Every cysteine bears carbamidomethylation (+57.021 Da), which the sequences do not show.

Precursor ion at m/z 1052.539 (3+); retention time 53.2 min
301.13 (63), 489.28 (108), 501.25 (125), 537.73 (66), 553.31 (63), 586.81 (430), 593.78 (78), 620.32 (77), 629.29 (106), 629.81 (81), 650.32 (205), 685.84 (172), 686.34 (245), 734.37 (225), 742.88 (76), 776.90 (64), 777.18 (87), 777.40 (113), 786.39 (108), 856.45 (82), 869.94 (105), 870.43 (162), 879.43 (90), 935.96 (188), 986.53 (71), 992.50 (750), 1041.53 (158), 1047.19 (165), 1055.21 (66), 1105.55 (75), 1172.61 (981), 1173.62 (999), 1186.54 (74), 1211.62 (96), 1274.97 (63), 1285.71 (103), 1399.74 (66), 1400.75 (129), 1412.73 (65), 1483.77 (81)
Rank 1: DSLSSHNQFGILALSWNIPELVNMGVWK [0.90]
Molecular formula: C144H219N37O41S | Calculated mass: 3154.5910 Da | Matched intensity: 79% | Bond coverage: 11 of 27 | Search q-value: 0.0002 | Neutral mass: 3154.595 Da | Stretches of unproven order: D1-I11, S15-W16, P19-E20, L21-V22, G25-K28
Fragment ions: WN internal at 301.13, y4 at 489.28, LSWN internal at 501.25, y10 2+ at 586.81, b11 2+ at 593.78, y5 at 620.32, b12 2+ at 650.32, b13 2+ at 685.84, b13 2+ iso1 at 686.34, y6 at 734.37, b15-H2O 2+ at 776.90, b15-NH3 2+ at 777.40, b16-H2O 2+ at 869.94, b16-NH3 2+ at 870.43, b17 2+ at 935.96, b18 2+ at 992.50, b20 2+ at 1105.55, y10 at 1172.61, y10 iso1 at 1173.62, b11 at 1186.54, b22 2+ at 1211.62, y11 at 1285.71, y12 at 1399.74, b14 at 1483.77

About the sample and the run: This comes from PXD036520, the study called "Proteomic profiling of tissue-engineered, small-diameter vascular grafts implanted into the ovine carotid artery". In terms of species, the sample is from Ovis aries. Cleaved with trypsin. Run on timsTOF Pro.